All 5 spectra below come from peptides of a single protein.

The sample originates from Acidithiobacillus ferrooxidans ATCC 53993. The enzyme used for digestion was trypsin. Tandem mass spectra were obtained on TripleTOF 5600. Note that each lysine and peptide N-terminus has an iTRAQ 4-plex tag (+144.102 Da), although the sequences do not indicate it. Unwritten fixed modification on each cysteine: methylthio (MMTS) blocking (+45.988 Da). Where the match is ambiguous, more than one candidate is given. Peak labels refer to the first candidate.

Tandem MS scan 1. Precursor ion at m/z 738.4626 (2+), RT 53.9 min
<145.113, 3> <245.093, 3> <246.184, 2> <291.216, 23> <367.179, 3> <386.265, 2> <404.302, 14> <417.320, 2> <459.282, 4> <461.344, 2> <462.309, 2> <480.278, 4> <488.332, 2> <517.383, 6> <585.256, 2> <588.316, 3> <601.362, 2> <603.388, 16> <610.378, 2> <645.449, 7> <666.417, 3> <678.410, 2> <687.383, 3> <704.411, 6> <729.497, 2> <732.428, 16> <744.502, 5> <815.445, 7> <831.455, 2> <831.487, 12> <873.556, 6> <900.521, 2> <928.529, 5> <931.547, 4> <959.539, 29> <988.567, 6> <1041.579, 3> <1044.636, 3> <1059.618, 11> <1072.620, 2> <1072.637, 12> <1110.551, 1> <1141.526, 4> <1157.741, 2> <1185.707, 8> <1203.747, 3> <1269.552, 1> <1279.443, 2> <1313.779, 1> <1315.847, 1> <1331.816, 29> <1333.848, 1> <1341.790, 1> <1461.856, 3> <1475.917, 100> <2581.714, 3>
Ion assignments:
  291.216 y1+
  404.302 y2+
  480.278 b6++
  517.383 y3+
  645.449 y4+
  744.502 y5+
  831.487 b5+
  873.556 y6+
  931.547 a6+
  959.539 b6+
  988.567 y7+
  1044.636 a7+
  1059.618 y8+
  1072.620 b7+
  1185.707 b8+
  1475.917 prec+
Leading candidate: KADEVQILK
Posterior probability: 99%
Alternative assignments: none

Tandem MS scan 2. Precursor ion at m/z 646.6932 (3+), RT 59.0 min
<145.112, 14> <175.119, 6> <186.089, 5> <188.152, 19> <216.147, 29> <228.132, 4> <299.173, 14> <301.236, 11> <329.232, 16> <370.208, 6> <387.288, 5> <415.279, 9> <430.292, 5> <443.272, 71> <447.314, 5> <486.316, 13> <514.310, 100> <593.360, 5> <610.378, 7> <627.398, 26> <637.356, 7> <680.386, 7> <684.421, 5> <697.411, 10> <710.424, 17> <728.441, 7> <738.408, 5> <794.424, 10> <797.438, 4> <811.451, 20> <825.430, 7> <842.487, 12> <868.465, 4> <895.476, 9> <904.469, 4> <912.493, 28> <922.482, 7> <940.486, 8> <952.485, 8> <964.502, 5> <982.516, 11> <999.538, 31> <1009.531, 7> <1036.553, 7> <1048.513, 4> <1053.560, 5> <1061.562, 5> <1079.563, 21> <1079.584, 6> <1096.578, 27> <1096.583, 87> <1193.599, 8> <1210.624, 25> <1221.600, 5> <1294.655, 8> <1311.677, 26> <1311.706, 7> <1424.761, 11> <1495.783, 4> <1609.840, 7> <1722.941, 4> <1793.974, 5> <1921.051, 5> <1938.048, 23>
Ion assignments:
  175.119 y1+
  188.152 a1+
  216.147 b1+
  228.132 int IN
  299.173 int INA
  301.236 a2+
  329.232 b2+
  415.279 a3+
  430.292 y2-NH3+
  443.272 b3+
  447.314 y2+
  486.316 a4+
  514.310 b4+
  593.360 y3-NH3+
  610.378 y3+
  627.398 b5+
  680.386 y4-NH3+
  697.411 y4+
  710.424 b6-H2O+
  728.441 b6+
  794.424 y5-NH3+
  811.451 y5+
  842.487 b7+
  895.476 y6-NH3+
  912.493 y6+
  982.516 y7-NH3+
  999.538 y7+
  1009.531 b9-NH3+
  1079.563 y8-NH3+
  1096.583 y8+
  1193.599 y9-NH3+
  1210.624 y9+
  1294.655 y10-NH3+
  1311.677 y10+
  1424.761 y11+
  1495.783 y12+
  1609.840 y13+
  1722.941 y14+
Leading candidate: AINALTNPSTNSYKR
Posterior probability: 99%
Alternative assignments: none

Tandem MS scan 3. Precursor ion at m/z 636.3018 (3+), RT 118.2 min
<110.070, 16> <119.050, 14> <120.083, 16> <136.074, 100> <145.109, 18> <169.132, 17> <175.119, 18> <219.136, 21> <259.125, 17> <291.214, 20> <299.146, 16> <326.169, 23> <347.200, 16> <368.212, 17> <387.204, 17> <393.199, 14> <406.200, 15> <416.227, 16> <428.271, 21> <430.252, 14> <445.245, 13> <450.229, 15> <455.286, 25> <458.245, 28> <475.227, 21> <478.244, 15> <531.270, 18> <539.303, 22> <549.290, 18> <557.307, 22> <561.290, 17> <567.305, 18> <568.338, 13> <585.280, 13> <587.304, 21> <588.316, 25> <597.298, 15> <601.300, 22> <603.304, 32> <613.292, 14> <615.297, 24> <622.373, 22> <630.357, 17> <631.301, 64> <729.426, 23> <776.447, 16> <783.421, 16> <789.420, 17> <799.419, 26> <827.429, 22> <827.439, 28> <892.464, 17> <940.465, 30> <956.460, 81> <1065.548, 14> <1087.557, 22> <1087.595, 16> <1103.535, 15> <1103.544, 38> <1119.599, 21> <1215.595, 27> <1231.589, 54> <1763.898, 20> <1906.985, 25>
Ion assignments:
  110.070 imm. H
  120.083 imm. F
  136.074 imm. Y
  145.109 tag ion
  219.136 y2+
  393.199 b2+
  567.305 b4-CH4SO+
  601.300 int PVEFQ
  603.304 a4+
  613.292 b4-H2O+
  631.301 b4+
  827.429 b6+
  892.464 b7-CH4SO+
  956.460 b7+
  1103.535 b8+
  1231.589 b9+
Leading candidate: M[+15.9949]TTHPVEFQMYYSL
Posterior probability: 95%
Alternative assignments: none

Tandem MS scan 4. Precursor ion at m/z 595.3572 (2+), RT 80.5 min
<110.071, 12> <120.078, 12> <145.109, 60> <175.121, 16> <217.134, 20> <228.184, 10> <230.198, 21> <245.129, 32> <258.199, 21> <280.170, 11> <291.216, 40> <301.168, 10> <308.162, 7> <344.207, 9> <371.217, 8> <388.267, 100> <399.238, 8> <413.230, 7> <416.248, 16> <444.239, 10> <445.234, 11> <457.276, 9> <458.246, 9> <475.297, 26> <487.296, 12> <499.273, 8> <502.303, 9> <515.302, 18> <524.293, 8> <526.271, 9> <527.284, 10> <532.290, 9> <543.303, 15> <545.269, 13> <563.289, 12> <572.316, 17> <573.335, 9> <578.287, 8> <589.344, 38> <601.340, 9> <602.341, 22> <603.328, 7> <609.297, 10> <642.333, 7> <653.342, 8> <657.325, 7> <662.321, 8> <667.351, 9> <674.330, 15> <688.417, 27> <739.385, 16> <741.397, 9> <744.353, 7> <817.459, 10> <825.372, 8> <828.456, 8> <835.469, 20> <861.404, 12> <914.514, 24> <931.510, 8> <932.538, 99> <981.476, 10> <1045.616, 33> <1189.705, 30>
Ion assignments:
  145.109 tag ion
  230.198 a1+
  291.216 y1+
  388.267 y2+
  475.297 y3+
  545.269 int PFVNS
  572.316 y4-NH3+
  589.344 y4+
  688.417 y5+
  817.459 y6-H2O+
  835.469 y6+
  914.514 y7-H2O+
  932.538 y7+
Leading candidate: IPFVNSPK
Posterior probability: 99%
Alternative assignments: none

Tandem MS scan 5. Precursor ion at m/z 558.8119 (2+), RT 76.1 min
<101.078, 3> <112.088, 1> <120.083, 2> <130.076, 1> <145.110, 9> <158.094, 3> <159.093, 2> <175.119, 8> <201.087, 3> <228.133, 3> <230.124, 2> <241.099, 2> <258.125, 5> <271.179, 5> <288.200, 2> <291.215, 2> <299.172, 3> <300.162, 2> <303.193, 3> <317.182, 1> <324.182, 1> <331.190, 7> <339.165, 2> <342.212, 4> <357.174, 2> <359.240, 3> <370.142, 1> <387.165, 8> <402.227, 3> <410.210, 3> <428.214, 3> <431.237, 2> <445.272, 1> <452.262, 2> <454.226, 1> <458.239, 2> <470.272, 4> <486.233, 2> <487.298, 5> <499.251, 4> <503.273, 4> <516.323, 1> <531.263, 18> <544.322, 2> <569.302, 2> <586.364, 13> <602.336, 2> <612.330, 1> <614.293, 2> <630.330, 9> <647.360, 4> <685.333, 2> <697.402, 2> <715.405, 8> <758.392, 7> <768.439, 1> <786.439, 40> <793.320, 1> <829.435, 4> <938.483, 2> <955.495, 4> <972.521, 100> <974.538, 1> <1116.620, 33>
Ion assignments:
  112.088 imm. R-NH3
  145.110 tag ion
  158.094 y1-NH3+
  159.093 imm. W
  175.119 y1+
  201.087 int AE
  228.133 int VQ
  271.179 y2-NH3+
  288.200 y2+
  299.172 int VQA
  303.193 a1+
  331.190 b1+
  339.165 int EVQ-H2O
  342.212 y3-NH3+
  357.174 int EVQ
  359.240 y3+
  402.227 b2+
  428.214 int AEVQ
  470.272 y4-NH3+
  487.298 y4+
  503.273 a3+
  531.263 b3+
  586.364 y5+
  602.336 a4+
  612.330 b4-H2O+
  630.330 b4+
  697.402 y6-H2O+
  715.405 y6+
  758.392 b5+
  768.439 y7-H2O+
  786.439 y7+
  829.435 b6+
  1116.620 prec+
Leading candidate: WAEVQALR
Posterior probability: 99%
Alternative assignments: none

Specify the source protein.
Glutamine synthetase (glnA, B7J4K9).

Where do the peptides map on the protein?
KADEVQILK (234-242), AINALTNPSTNSYKR (310-324), IPFVNSPK (348-355), WAEVQALR (450-457), MTTHPVEFQMYYSL (458-471).

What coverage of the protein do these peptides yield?
11% of the sequence (54 out of 471 residues).